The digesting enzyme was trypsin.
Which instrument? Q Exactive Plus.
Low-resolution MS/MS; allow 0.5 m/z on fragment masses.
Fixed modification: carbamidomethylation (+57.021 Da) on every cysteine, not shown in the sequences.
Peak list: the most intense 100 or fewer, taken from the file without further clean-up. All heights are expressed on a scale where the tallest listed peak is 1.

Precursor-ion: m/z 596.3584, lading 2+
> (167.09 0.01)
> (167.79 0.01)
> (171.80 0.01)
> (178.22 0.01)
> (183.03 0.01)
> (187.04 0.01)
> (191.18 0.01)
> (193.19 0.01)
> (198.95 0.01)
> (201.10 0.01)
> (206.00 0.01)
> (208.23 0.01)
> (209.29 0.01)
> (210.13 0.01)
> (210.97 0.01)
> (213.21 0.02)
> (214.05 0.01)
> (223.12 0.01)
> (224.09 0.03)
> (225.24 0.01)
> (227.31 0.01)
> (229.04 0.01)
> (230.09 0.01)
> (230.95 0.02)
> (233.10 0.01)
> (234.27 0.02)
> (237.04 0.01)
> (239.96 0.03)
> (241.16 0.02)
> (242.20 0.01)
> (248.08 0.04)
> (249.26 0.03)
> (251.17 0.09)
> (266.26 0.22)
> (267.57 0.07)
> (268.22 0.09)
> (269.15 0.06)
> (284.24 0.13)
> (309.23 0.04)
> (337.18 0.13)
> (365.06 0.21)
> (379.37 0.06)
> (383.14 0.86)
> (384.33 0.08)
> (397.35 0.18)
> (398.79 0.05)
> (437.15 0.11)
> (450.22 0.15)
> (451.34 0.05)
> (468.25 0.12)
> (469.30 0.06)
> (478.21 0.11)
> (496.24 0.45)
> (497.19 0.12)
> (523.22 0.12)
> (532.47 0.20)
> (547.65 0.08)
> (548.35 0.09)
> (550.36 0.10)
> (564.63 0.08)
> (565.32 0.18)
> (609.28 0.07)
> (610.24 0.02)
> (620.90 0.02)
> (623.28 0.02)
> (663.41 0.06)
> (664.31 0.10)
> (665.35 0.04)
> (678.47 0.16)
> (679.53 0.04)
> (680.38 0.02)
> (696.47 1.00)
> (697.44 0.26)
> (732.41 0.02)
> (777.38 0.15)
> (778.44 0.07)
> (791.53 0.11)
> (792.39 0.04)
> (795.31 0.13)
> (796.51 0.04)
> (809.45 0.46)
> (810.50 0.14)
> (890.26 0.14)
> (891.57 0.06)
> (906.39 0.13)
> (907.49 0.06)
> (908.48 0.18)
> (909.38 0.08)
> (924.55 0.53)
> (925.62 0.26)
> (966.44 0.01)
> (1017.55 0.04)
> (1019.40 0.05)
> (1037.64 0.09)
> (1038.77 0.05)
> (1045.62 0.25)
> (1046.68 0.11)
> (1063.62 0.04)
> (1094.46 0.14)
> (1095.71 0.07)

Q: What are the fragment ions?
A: 284.24 (y2 +HK) | 397.35 (y3 +I) | 696.47 (y6 +LSV) | 809.45 (y7 +I) | 924.55 (y8 +D) | 1037.64 (y9 +I) | 268.22 (b3 +PGI) | 383.14 (b4 +D) | 609.28 (b6 +IL) | 795.31 (b8 +SV) | 908.48 (b9 +I) | 1045.62 (b10 +H) | 565.32 (y5-H2O) | 791.53 (y7-H2O) | 365.06 (b4-H2O) | 777.38 (b8-H2O) | 468.25 (a5) | 1017.55 (a10) | 478.21 (b5-H2O or y4-H2O) | 496.24 (y4 or b5) | 678.47 (y6-H2O or b7-H2O) | 384.33 (b4 iso1) | 610.24 (b6 iso1) | 697.44 (y6 iso1) | 810.50 (y7 iso1) | 909.38 (b9 iso1) | 925.62 (y8 iso1) | 1038.77 (y9 iso1) | 1046.68 (b10 iso1)

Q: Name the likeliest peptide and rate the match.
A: PGIDILSVIHK (99%)

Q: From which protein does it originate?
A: Ribonuclease R (rnr, O32231), residues 208 to 218.

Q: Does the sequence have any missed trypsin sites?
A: It has none.

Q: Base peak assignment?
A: The m/z 696.47 peak is y6, meaning the last 6 residues (LSVIHK), charge 1+.